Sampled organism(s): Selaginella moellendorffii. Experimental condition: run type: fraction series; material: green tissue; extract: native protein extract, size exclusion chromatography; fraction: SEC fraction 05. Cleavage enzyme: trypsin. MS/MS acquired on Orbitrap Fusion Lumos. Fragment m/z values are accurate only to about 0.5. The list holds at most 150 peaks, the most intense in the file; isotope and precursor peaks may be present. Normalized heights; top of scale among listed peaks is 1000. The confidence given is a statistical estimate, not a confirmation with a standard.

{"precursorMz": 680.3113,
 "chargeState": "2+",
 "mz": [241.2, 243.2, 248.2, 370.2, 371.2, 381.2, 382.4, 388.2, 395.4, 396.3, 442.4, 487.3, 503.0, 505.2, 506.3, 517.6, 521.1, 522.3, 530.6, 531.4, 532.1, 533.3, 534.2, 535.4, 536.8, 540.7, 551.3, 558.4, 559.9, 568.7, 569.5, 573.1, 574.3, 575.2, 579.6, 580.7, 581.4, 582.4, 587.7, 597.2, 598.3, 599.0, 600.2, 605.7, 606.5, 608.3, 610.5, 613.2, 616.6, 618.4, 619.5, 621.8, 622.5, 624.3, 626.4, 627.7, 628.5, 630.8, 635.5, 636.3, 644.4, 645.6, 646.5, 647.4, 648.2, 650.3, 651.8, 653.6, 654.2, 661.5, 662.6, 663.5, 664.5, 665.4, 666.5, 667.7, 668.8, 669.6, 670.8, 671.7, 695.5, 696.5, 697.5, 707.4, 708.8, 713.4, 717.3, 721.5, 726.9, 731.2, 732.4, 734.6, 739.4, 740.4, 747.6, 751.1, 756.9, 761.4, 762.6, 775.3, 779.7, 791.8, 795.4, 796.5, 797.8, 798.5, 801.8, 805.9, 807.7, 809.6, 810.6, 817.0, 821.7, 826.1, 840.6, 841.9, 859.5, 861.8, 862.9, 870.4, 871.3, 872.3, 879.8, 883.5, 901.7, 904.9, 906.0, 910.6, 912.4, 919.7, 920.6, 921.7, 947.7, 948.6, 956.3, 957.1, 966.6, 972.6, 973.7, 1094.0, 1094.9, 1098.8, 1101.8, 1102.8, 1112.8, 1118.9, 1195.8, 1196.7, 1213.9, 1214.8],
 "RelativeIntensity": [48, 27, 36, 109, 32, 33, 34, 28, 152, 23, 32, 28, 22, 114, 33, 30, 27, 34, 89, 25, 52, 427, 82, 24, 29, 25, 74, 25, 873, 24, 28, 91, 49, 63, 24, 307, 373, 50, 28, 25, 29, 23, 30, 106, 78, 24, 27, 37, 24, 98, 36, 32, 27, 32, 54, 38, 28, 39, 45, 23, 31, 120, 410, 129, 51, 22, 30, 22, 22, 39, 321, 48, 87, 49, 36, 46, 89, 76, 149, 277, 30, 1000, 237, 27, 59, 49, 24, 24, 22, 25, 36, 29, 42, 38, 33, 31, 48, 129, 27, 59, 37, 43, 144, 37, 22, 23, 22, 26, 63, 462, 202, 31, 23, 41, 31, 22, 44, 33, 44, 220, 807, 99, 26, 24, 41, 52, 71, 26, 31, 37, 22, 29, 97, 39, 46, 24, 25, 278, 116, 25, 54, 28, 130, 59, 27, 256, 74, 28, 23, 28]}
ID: EEEYIDWFTK
Probability correct: 0.99
PTMs: none
Molecular formula: C64H86N12O21
Monoisotopic mass: 1358.6030 Da
Matched intensity: 39%
Measured neutral mass: 1358.608 Da
Order not shown by the fragments: T9-K10
Matched peaks: 248.2 -> y2, 395.4 -> y3, 581.4 -> y4, 696.5 -> y5, 809.6 -> y6, 972.6 -> y7, 1101.8 -> y8, 388.2 -> b3, 664.5 -> b5, 241.2 -> b2-H2O, 370.2 -> b3-H2O, 533.3 -> b4-H2O, 646.5 -> b5-H2O, 761.4 -> b6-H2O, 671.7 -> precursor-H2O(2+), 371.2 -> b3-H2O+i, 396.3 -> y3+i, 534.2 -> b4-H2O+i, 582.4 -> y4+i, 647.4 -> b5-H2O+i, 665.4 -> b5+i, 697.5 -> y5+i, 762.6 -> b6-H2O+i, 810.6 -> y6+i, 973.7 -> y7+i, 1102.8 -> y8+i